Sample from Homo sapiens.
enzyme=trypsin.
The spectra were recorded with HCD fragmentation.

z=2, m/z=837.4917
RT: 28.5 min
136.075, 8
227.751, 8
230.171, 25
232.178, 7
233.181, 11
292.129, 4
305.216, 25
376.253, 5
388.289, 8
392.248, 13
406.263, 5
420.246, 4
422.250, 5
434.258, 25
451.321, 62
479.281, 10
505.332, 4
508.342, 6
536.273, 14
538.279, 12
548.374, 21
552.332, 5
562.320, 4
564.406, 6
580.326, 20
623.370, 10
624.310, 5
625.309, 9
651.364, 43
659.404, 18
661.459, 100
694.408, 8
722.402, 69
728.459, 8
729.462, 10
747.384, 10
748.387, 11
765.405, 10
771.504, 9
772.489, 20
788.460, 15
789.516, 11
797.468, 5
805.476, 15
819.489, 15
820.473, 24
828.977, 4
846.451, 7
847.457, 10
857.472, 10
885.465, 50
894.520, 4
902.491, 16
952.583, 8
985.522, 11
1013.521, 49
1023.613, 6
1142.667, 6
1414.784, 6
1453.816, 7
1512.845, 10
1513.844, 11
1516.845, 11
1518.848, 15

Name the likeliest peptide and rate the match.
[+304.2071]-SSTAAYQPIK[+304.2071]
Chance of being right: 99%
Runners-up: none found

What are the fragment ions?
immonium Y = 136.075 | internal YQ = 292.129 | whole tag = 305.216 | b1 = 392.248 | y1 = 451.321 | b2 = 479.281 | a3 = 552.332 | b3-H2O = 562.320 | y2 = 564.406 | b3 = 580.326 | a4 = 623.370 | b4 = 651.364 | y3 = 661.459 | a5 = 694.408 | b5 = 722.402 | y4-H2O = 771.504 | y4-NH3 = 772.489 | y4 = 789.516 | precursor-NH3^2 = 828.977 | a6 = 857.472 | b6 = 885.465 | y5 = 952.583 | a7 = 985.522 | b7 = 1013.521 | y6 = 1023.613